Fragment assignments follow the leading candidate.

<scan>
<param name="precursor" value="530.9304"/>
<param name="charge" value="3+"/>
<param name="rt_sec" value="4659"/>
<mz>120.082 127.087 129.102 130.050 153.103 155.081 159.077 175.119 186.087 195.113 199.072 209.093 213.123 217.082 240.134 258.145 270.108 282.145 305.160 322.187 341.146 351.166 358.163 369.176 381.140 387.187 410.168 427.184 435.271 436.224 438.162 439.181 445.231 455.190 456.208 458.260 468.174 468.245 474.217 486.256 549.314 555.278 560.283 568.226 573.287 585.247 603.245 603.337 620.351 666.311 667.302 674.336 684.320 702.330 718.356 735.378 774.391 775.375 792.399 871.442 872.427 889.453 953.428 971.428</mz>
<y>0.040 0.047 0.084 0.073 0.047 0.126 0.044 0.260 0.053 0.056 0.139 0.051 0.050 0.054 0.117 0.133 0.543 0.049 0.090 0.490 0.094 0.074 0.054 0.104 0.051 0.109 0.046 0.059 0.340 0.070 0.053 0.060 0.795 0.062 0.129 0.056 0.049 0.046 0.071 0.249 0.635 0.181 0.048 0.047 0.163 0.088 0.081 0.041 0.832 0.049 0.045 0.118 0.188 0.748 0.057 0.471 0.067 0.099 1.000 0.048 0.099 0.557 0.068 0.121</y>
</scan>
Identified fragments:
y1 +R	175.119
y2 +F	322.187
y3 +I	435.271
y4 +N	549.314
y5 +A	620.351
y6 +D	735.378
y7 +G	792.399
y8 +P	889.453
y8^2+	445.231
b2 +KE	258.145
b3 +E	387.187
b4 +V	486.256
b5 +S	573.287
b6 +E	702.330
b9 +PGD	971.428
y2-17	305.160
y6-17	718.356
y7-18	774.391
y7-17	775.375
y8-18	871.442
y8-17	872.427
y8-18^2+	436.224
b2-18	240.134
b3-18	369.176
b4-18	468.245
b5-18	555.278
b6-18	684.320
b9-18	953.428
a4	458.260
a6	674.336
internal-PG-28	127.087
internal-PG	155.081
internal-AN	186.087
internal-SE-18	199.072
internal-SE	217.082
internal-PGD	270.108
internal-PGDA	341.146
internal-EEV	358.163
internal-PGDAN	455.190
imm. F	120.082
Leading candidate: KEEVSEPGDANIFR
Conf.: almost certain
Not ruled out: none in contention
Formula: C68H107N19O25
Monoisotopic mass: 1589.7686 Da
Precursor error: +0.5 ppm
Intensity explained: 87%
Backbone bonds with an ion: 12 of 13
Neutral mass: 1589.769 Da
Order taken from the database: K1-E2

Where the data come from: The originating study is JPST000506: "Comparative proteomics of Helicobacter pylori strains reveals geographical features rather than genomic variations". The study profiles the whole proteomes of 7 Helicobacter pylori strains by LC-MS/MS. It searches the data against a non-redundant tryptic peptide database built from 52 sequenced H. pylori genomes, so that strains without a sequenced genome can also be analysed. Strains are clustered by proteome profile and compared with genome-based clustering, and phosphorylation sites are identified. The sample: organism: Helicobacter pylori. Enzyme: trypsin.